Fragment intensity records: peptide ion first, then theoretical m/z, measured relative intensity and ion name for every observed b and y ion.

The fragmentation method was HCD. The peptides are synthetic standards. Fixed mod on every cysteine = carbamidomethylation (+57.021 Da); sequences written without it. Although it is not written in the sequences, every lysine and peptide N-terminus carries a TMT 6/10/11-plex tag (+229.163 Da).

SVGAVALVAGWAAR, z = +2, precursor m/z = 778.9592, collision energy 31
175.119,69.0% y1
246.156,5.0% y2
317.202,65.0% b1
416.271,46.0% b2
473.292,24.0% b3
503.272,5.0% y4
544.329,39.0% b4
560.294,11.0% y5
620.862,5.0% y13++
643.398,100.0% b5
714.435,35.0% b6
730.399,15.0% y7
827.519,29.0% b7
843.484,13.0% y8
914.521,33.0% y9
926.587,22.0% b8
997.624,12.0% b9
1013.589,16.0% y10
1054.646,15.0% b10
1084.626,9.0% y11
1141.648,35.0% y12
1240.716,21.0% y13
1311.762,5.0% b12

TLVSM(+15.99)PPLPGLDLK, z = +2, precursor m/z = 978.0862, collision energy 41
331.218,87.0% b1
376.276,54.0% y1
444.302,100.0% b2
489.360,91.0% y2
543.370,68.0% b3
589.871,4.0% y9++
604.387,20.0% y3
630.402,86.0% b4
774.492,7.0% y5
777.438,10.0% b5
871.545,71.0% y6
984.629,5.0% y7
1081.682,8.0% y8
1178.735,14.0% y9

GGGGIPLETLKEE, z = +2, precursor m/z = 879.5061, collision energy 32
287.192,8.0% b1
344.213,5.0% b2
401.235,6.0% b3
458.256,37.0% b4
571.340,100.0% b5
594.340,3.0% y8++
634.361,23.0% y3
668.393,3.0% b6
741.458,42.0% b11++
747.445,14.0% y4
781.477,11.0% b7
805.980,47.0% b12++
848.493,25.0% y5
910.520,19.0% b8
977.535,11.0% y6
1011.567,10.0% b9
1090.619,4.0% y7
1124.651,8.0% b10
1187.672,87.0% y8
1300.756,3.0% y9
1357.778,2.0% y10
1414.799,3.0% y11
1471.821,4.0% y12